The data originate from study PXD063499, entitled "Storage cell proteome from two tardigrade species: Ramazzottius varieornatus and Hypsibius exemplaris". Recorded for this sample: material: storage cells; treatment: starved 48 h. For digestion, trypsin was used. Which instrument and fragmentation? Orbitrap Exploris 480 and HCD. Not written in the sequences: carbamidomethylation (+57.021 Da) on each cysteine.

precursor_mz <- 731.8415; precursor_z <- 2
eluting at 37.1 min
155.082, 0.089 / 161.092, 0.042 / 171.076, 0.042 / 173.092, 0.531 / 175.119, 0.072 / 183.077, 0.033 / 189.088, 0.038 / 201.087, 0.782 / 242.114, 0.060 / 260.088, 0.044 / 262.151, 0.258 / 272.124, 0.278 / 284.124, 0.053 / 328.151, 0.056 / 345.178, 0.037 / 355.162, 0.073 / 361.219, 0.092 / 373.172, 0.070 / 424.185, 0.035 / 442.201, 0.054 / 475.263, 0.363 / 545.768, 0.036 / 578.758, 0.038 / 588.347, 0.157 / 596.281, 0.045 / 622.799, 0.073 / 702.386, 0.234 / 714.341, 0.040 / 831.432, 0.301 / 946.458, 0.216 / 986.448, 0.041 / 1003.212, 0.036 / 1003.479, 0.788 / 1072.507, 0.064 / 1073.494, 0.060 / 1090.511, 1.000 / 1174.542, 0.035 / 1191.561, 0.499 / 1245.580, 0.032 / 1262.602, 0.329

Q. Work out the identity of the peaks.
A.
| m/z | ion |
|---|---|
| 175.119 | y1+ +R |
| 262.151 | y2+ +S |
| 361.219 | y3+ +V |
| 475.263 | y4+ +N |
| 588.347 | y5+ +I |
| 702.386 | y6+ +N |
| 831.432 | y7+ +E |
| 946.458 | y8+ +D |
| 1003.479 | y9+ +G |
| 1090.511 | y10+ +S |
| 1191.561 | y11+ +T |
| 596.281 | y11++ |
| 1262.602 | y12+ +A |
| 201.087 | b2+ +AE |
| 272.124 | b3+ +A |
| 373.172 | b4+ +T |
| 986.448 | y9-NH3+ |
| 1072.507 | y10-H2O+ |
| 1073.494 | y10-NH3+ |
| 1174.542 | y11-NH3+ |
| 1245.580 | y12-NH3+ |
| 622.799 | y12-H2O++ |
| 183.077 | b2-H2O+ |
| 355.162 | b4-H2O+ |
| 173.092 | a2+ |
| 345.178 | a4+ |
| 161.092 | internal TS-CO |
| 171.076 | internal TS-H2O |
| 189.088 | internal TS |
| 260.088 | internal SGD |

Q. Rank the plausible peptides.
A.
* AEATSGDENINVSR (99%)

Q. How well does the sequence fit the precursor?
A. Compared with the calculated m/z (731.8421), the error amounts to -0.8 ppm.

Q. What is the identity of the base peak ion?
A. For m/z 1090.511, the assignment is y10+: the last 10 residues (SGDENINVSR), charge 1+.